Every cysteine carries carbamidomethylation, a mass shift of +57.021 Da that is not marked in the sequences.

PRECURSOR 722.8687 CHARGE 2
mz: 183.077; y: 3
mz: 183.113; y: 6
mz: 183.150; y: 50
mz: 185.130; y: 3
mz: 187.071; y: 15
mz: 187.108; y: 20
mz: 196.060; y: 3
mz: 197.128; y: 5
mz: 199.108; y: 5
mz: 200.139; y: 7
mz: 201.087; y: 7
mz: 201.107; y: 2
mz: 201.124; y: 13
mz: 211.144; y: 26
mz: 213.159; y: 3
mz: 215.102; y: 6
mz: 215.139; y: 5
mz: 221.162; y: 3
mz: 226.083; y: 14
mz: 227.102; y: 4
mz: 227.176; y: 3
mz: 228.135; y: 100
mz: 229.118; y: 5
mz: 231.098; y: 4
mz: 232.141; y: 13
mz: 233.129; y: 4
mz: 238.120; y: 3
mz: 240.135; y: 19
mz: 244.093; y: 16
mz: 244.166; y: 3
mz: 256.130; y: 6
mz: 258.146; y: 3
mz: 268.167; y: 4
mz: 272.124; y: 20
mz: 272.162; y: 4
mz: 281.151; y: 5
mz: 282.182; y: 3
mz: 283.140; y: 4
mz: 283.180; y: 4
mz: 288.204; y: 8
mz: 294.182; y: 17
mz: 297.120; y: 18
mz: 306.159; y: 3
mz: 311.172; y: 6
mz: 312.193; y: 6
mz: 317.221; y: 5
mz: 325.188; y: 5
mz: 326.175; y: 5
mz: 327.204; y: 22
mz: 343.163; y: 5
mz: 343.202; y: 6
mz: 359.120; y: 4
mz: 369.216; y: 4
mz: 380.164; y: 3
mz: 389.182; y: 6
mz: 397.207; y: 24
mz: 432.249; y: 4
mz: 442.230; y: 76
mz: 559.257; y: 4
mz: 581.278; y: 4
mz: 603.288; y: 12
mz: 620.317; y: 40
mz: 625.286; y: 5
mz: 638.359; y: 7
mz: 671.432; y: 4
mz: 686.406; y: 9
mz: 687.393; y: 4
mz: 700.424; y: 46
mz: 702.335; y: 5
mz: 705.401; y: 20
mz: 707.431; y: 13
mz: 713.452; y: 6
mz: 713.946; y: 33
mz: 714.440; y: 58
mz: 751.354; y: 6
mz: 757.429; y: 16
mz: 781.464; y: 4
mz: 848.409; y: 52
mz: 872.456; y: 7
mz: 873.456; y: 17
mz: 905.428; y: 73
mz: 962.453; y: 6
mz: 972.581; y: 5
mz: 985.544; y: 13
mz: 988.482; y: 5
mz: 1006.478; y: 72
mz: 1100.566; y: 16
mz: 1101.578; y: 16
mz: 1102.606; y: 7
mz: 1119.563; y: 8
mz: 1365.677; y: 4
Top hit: LDPLTGPMPYQGR, probability 99%
Mods: none
Precursor mass error: +3.3 ppm
Share of listed intensity explained: 28%
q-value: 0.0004
Observed mass: 1443.723 Da
Fragment assignments: 201.124 a2 | 229.118 b2 | 232.141 y2 | 238.120 TGP-H2O internal | 256.130 TGP internal | 272.162 LTG internal | 294.182 PLT-H2O internal | 312.193 PLT internal | 326.175 b3 | 369.216 PLTG internal | 389.182 PYQ internal | 603.288 y5-NH3 | 620.317 y5 | 751.354 y6 | 848.409 y7 | 905.428 y8 | 1006.478 y9 | 1119.563 y10

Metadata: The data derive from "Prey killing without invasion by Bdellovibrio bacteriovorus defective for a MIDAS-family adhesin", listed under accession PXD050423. Experimental condition: organism: Escherichia coli prey with Bdellovibrio bacteriovorus predator; strain: B. bacteriovorus HD100 Δbd0875 on E. coli S17-1; material: empty bdelloplasts enriched by Percoll gradient; genotype: predator deletion of bd0875 (MIDAS adhesin). The protease used was trypsin. Fragmentation: HCD; instrument: Q Exactive.